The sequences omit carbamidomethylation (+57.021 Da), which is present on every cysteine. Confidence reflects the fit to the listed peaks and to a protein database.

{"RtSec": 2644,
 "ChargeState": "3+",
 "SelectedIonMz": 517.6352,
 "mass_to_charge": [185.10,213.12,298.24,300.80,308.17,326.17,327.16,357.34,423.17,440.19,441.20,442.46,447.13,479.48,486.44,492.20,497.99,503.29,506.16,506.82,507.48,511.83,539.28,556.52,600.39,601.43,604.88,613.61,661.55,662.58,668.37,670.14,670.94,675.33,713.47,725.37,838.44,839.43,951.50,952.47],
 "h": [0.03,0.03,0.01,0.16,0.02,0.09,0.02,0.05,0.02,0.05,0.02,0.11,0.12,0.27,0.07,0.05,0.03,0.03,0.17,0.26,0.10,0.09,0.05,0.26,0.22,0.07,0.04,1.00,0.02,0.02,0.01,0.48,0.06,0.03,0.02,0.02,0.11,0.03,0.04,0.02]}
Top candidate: DPINVEGLLPSKIR
ID confidence: 0.99
Elemental formula: C69H119N19O21 | Error: +0.6 ppm | Matched intensity: 86% | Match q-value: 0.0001 | Measured neutral mass: 1549.884 Da
Matched peaks:
503.29	y4
600.39	y5
300.80	y5^2+
713.47	y6
357.34	y6^2+
442.46	y8^2+
506.82	y9^2+
556.52	y10^2+
613.61	y11^2+
670.14	y12^2+
447.13	y12^3+
479.48	y13^3+
213.12	b2
326.17	b3
440.19	b4
539.28	b5
668.37	b6
725.37	b7
838.44	b8
951.50	b9
497.99	y9-18^2+
185.10	a2
511.83	prec-18^3+
441.20	b4 M+1
601.43	y5 M+1
839.43	b8 M+1
952.47	b9 M+1

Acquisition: Recorded for this sample: run type: standard; material: synthetic tryptic peptide pool. For these measurements the instrument was Orbitrap Fusion ETD and fragmentation was done by CID. Fragment m/z values are accurate only to about 0.5. The peptides are synthetic standards.